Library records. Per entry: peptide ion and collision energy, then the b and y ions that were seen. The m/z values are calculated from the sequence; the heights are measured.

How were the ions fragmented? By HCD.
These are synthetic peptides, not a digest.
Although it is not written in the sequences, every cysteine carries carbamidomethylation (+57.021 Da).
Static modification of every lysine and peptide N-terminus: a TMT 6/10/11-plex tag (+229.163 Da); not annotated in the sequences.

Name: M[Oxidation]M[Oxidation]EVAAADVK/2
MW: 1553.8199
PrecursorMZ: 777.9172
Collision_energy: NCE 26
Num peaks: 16
376.28 17 y1
377.21 9 b1
475.34 100 y2
524.24 3 b2
590.37 8 y3
653.28 7 b3
661.41 8 y4
752.35 9 b4
803.48 15 y6
823.39 7 b5
894.43 4 b6
902.55 7 y7
965.46 4 b7
1031.59 4 y8
1080.49 44 b8
1178.63 4 y9

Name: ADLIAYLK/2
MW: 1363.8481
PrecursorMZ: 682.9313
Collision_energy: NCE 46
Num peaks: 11
301.21 11 b1
376.28 20 y1
416.23 100 b2
489.36 10 y2
529.32 41 b3
642.40 24 b4
652.42 7 y3
713.44 18 b5
723.46 7 y4
836.54 2 y5
876.50 3 b6

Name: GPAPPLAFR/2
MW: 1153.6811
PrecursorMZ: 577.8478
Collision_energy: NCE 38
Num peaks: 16
175.12 62 y1
287.19 43 b1
322.19 6 y2
350.71 7 y6(2+)
384.24 5 b2
393.22 6 y3
455.28 100 b3
506.31 2 y4
552.33 9 b4
603.36 8 y5
649.39 2 b5
700.41 33 y6
762.47 28 b6
771.45 4 y7
833.51 35 b7
868.50 36 y8

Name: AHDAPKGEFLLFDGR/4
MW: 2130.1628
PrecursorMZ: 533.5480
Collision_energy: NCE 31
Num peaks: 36
175.12 12 y1
219.64 19 b2(2+)
232.14 65 y2
247.62 4 y4(2+)
277.15 100 b3(2+)
301.21 6 b1
304.16 4 y5(2+)
312.67 70 b4(2+)
347.17 22 y3
360.22 22 b6(3+)
361.20 3 b5(2+)
379.23 12 b7(3+)
422.24 93 b8(3+)
438.27 13 b2
470.94 8 y10(3+)
471.26 87 b9(3+)
494.24 83 y4
503.29 5 y11(3+)
508.96 21 b10(3+)
539.82 7 b6(2+)
546.65 4 b11(3+)
553.29 28 b3
568.33 5 b7(2+)
607.32 85 y5
624.33 26 b4
632.86 47 b8(2+)
705.90 12 y10(2+)
706.39 57 b9(2+)
720.40 24 y6
754.43 47 y11(2+)
762.93 32 b10(2+)
789.95 5 y12(2+)
819.47 6 b11(2+)
847.46 2 y13(2+)
867.47 12 y7
1053.54 2 y9

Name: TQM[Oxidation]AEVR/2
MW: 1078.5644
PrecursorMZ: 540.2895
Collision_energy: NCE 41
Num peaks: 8
175.12 58 y1
274.19 100 y2
331.22 16 b1
459.28 21 b2
474.27 10 y4
606.31 4 b3
677.35 4 b4
806.39 5 b5

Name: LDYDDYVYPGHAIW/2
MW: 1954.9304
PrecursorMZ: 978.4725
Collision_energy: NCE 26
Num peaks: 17
343.25 2 b1
458.28 7 b2
526.28 5 y4
583.30 2 y5
621.34 1 b3
680.35 40 y6
736.37 5 b4
784.37 50 b11(2+)
819.89 100 b12(2+)
843.41 9 y7
851.40 11 b5
876.43 76 b13(2+)
1014.46 5 b6
1105.55 2 y9
1113.53 16 b7
1276.59 25 b8
1430.67 2 b10

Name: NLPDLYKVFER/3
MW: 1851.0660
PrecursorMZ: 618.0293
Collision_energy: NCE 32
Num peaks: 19
175.12 22 y1
304.16 2 y2
344.21 10 b1
451.23 3 y3
457.30 14 b2
535.81 3 y6(2+)
550.30 4 y4
592.36 100 y7(2+)
649.87 2 y8(2+)
651.89 27 b7(2+)
669.38 58 b4
698.40 28 y9(2+)
701.43 16 b8(2+)
754.94 14 y10(2+)
774.96 10 b9(2+)
782.46 6 b5
839.48 41 b10(2+)
945.52 2 b6
1395.78 3 y9

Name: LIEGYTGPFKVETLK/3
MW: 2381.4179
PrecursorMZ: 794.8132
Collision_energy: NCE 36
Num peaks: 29
343.25 100 b1
376.28 83 y1
456.34 53 b2
489.36 26 y2
585.38 48 b3
588.39 18 y6(2+)
590.41 31 y3
642.40 25 b4
710.45 27 y8(2+)
719.45 53 y4
738.96 39 y9(2+)
782.96 49 b10(2+)
789.49 42 y10(2+)
805.47 26 b5
818.52 53 y5
832.49 26 b11(2+)
871.02 13 y11(2+)
897.02 29 b12(2+)
899.53 46 y12(2+)
906.51 20 b6
947.54 19 b13(2+)
963.53 27 b7
964.05 58 y13(2+)
1004.08 11 b14(2+)
1020.59 50 y14(2+)
1175.78 7 y6
1207.66 5 b9
1419.90 5 y8
1476.92 6 y9

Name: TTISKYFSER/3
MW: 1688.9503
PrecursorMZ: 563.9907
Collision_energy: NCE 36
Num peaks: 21
175.12 87 y1
304.16 3 y2
331.22 16 b1
391.19 5 y3
432.27 20 b2
495.32 52 b5(2+)
529.80 4 y6(2+)
538.26 9 y4
545.35 14 b3
573.31 18 y7(2+)
576.86 59 b6(2+)
629.85 14 y8(2+)
632.38 8 b4
650.39 47 b7(2+)
680.38 42 y9(2+)
693.91 44 b8(2+)
701.33 14 y5
758.43 100 b9(2+)
1058.58 3 y6
1145.62 11 y7
1258.70 3 y8

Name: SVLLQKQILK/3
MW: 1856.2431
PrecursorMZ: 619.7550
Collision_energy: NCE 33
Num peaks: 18
317.20 22 b1
376.28 67 y1
416.27 24 b2
489.36 62 y2
529.35 39 b3
544.38 39 y5(2+)
564.38 56 b6(2+)
602.44 35 y3
608.41 43 y6(2+)
628.41 100 b7(2+)
642.44 25 b4
664.96 41 y7(2+)
684.95 76 b8(2+)
721.50 54 y8(2+)
730.50 27 y4
741.49 50 b9(2+)
770.50 16 b5
771.03 35 y9(2+)

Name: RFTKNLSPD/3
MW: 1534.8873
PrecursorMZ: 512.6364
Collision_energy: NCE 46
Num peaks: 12
193.64 7 b1(2+)
231.10 100 y2
317.70 2 b3(2+)
318.13 8 y3
386.27 10 b1
496.33 10 b4(2+)
533.34 3 b2
553.35 46 b5(2+)
609.89 5 b6(2+)
634.39 15 b3
653.41 2 b7(2+)
1105.69 5 b5

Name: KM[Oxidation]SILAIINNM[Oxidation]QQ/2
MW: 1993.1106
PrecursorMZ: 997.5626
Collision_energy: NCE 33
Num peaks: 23
147.08 13 y1
275.14 30 y2
422.17 29 y3
536.21 18 y4
559.85 87 b6(2+)
587.43 20 b1
616.40 100 b7(2+)
650.26 11 y5
672.94 47 b8(2+)
729.96 43 b9(2+)
734.46 5 b2
763.34 10 y6
786.98 54 b10(2+)
821.50 8 b3
860.50 31 b11(2+)
924.53 20 b12(2+)
934.58 24 b4
1047.66 32 b5
1118.70 49 b6
1231.78 62 b7
1344.87 36 b8
1458.91 12 b9
1572.95 8 b10